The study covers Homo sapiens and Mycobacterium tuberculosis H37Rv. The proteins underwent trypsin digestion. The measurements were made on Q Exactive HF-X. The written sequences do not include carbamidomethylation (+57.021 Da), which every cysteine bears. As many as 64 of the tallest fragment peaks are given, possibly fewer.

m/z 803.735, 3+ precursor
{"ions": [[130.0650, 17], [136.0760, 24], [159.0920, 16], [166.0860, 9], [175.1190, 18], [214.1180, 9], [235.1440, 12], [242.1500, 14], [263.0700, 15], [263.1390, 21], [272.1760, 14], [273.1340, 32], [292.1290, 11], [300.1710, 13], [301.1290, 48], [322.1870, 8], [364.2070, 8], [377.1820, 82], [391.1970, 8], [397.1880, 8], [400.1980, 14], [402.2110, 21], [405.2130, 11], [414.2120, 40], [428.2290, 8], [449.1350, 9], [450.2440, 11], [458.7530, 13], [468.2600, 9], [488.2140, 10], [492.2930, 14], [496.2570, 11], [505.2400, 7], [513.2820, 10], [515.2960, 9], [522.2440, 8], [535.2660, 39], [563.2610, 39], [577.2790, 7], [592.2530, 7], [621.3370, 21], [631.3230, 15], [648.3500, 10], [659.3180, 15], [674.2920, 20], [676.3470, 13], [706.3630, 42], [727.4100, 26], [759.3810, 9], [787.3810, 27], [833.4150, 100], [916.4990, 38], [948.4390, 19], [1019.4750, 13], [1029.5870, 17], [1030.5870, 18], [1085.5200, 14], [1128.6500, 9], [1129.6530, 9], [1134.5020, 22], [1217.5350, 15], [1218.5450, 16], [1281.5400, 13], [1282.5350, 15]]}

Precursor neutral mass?
2408.183 Da, calculated as (m/z − 1.00728) × 3.

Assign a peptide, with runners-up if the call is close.
ALHQANAPLLVM(ox)DADPDEGFIR [almost certain]

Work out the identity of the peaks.
833.4150,y7
706.3630,b7
916.4990,b9
1134.5020,y10
402.2110,b8^2+
621.3370,y5
948.4390,y8
1030.5870,b10 isotope
175.1190,y1
1029.5870,b10
1218.5450,y11-CH4SO isotope
1282.5350,y11 isotope
1217.5350,y11-CH4SO
492.2930,y4
458.7530,b9^2+
1019.4750,y9
1281.5400,y11
450.2440,b4
1129.6530,b11 isotope
515.2960,b10^2+
1128.6500,b11
449.1350,internal M(ox)DAD
322.1870,b3

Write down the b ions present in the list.
b3, b4, b7, b8, b9, b10 and b11.

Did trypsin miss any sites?
None.

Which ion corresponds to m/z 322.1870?
Peak m/z 322.1870 -> b3: the first 3 residues (ALH), charge 1+.